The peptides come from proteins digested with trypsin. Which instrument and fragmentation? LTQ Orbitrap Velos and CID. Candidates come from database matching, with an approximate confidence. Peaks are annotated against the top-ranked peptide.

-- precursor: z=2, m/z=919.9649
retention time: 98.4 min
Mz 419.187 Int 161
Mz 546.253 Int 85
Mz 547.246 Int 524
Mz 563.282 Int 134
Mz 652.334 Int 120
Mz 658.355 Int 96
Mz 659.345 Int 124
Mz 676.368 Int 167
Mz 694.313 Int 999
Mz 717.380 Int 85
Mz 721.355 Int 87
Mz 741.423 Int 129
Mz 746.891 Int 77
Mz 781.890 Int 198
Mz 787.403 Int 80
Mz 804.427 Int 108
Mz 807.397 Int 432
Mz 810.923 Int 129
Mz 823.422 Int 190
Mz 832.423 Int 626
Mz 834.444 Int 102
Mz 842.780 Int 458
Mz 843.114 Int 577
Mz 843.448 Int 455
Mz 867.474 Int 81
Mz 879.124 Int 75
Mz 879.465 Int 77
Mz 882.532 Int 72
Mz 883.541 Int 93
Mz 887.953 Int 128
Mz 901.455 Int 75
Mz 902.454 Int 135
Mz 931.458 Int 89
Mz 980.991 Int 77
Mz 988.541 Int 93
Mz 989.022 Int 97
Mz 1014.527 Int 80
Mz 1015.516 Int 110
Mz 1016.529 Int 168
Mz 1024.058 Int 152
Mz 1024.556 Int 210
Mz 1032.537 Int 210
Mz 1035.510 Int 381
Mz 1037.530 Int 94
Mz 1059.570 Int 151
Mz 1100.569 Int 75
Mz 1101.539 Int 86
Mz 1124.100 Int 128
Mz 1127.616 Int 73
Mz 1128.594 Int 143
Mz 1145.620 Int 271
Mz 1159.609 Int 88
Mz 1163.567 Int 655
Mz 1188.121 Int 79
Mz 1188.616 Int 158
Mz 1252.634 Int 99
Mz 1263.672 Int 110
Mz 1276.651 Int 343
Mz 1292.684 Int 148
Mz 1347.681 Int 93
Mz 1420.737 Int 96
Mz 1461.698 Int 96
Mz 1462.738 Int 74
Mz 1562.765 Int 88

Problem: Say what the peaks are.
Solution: 419.19 y3+; 546.25 b5-NH3+; 547.25 y4+; 563.28 b5+; 658.36 b6-H2O+; 659.35 b6-NH3+; 676.37 b6+; 694.31 y5+; 781.89 y13++; 787.40 b7-NH3+; 804.43 b7+; 807.40 y6+; 1014.53 b9-H2O+; 1015.52 b9-NH3+; 1032.54 b9+; 1035.51 y8+; 1127.62 b10-H2O+; 1128.59 b10-NH3+; 1145.62 b10+; 1163.57 y9+; 1276.65 y10+; 1292.68 b11+; 1347.68 y11+; 1420.74 b12+; 1562.77 y13+

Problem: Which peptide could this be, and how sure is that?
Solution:
* YLTNAIQDLLFQEDR (almost certain, 99%)

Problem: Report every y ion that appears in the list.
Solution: y3, y4, y5, y6, y8, y9, y10, y11 and y13.